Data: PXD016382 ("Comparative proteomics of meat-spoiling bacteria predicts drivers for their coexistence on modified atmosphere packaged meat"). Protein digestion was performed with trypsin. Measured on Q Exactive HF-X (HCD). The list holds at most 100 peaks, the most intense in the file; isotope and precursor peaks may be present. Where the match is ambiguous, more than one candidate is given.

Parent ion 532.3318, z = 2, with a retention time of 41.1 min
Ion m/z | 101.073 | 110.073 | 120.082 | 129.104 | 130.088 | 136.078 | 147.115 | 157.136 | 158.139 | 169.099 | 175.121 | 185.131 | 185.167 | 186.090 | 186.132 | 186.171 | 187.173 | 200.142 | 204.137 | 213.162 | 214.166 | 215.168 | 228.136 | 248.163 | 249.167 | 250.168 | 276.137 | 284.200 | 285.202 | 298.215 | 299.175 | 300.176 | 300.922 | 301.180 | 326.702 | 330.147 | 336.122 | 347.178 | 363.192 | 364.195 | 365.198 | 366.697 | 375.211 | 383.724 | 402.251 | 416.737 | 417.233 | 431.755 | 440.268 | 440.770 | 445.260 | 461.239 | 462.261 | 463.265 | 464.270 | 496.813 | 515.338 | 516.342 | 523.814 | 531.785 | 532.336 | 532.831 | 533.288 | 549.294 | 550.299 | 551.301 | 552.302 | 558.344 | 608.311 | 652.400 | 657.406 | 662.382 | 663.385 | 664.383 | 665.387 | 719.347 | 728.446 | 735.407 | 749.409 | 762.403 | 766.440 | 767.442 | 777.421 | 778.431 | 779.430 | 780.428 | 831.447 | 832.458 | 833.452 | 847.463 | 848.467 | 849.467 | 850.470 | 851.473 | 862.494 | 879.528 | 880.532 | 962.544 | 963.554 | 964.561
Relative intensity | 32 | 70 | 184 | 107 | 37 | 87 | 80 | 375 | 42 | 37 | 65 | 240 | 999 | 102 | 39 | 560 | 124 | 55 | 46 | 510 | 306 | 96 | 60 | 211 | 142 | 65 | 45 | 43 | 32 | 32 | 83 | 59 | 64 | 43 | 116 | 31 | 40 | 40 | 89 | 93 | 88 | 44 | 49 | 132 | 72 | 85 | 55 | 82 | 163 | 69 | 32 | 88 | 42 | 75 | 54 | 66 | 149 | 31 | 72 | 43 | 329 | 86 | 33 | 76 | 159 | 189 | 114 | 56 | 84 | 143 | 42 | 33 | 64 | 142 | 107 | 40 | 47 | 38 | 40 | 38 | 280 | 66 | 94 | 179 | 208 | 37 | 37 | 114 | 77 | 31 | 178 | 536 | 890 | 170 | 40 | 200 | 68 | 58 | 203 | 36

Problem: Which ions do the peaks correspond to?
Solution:
110.073  immonium H
157.136  a2
158.139  a2 13C
175.121  y1
185.131  b2
186.132  b2 13C
298.215  b3
326.702  y5^2
365.198  internal-INH
375.211  y6-NH3^2
383.724  y6^2
402.251  y3
431.755  y7-NH3^2
440.268  y7^2
440.770  y7^2 13C
496.813  y8^2
515.338  y4
516.342  y4 13C
523.814  parent-NH3^2
652.400  y5
749.409  y6-NH3
766.440  y6
767.442  y6 13C
862.494  y7-NH3
879.528  y7
880.532  y7 13C

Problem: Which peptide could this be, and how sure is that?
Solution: AIINHLNLR
Est. probability: 0.99

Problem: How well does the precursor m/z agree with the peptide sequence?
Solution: With a calculated m/z of 532.3222, the error comes to +18.1 ppm.

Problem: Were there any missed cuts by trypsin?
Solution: No missed cleavages.